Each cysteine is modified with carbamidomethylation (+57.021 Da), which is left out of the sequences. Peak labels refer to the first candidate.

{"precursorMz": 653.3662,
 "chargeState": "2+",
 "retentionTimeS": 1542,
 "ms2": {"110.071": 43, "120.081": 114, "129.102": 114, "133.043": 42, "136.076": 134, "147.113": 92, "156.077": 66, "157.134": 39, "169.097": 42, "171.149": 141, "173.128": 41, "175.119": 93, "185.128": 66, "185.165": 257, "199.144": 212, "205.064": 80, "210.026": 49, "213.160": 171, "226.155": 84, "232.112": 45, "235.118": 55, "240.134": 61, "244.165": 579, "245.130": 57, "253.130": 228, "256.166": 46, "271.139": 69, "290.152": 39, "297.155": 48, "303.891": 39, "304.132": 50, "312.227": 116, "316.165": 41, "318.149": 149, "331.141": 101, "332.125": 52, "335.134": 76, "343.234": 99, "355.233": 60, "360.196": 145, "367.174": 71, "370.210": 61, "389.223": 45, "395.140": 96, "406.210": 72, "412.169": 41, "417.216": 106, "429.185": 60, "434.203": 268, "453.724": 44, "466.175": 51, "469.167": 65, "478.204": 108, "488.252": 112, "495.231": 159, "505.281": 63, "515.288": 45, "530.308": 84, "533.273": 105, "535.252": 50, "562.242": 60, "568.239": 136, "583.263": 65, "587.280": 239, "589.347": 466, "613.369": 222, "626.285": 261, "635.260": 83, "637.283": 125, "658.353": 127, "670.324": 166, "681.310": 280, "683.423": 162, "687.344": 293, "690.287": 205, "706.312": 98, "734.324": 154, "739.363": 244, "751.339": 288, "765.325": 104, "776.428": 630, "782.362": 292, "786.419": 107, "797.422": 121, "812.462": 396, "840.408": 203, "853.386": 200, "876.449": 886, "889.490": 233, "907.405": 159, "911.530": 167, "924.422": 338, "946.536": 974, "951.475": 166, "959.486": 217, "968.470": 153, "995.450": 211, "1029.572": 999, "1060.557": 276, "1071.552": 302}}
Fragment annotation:
mz,ion
129.102,y1-18
136.076,immonium Y
147.113,y1
185.165,a2
213.160,b2
226.155,y2-18
244.165,y2
271.139,int GNV
304.132,int VM[Oxidation]G
318.149,int M[Oxidation]GL
335.134,int YGN
343.234,y3
360.196,b3
370.210,int GNVV
389.223,a4
417.216,b4
434.203,int YGNV
613.369,y6
776.428,y7
946.536,y9
1029.572,y10-64
Peptide call: IVM[Oxidation]GLYGNVVPK, 0.99
Modifications: oxidation on M3
Molecular formula: C60H100N14O16S
Calculated monoisotopic mass: 1304.7162 Da
Precursor error: +1.2 ppm
Bond coverage: 8 of 11
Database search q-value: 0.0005
From protein: Peptidyl-prolyl cis-trans isomerase (PPAR00522_LOCUS21053, A0A7S0VMG7)
Neutral mass: 1304.718 Da

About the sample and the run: The sample was sourced from Polytomella sp. SAG 198.80. Experimental condition: strain: SAG 198.80; material: cells; medium: HAP medium with acetate (1 gC/L); time: exponential growth phase. enzyme=trypsin. Tandem mass spectra were obtained on Q Exactive HF.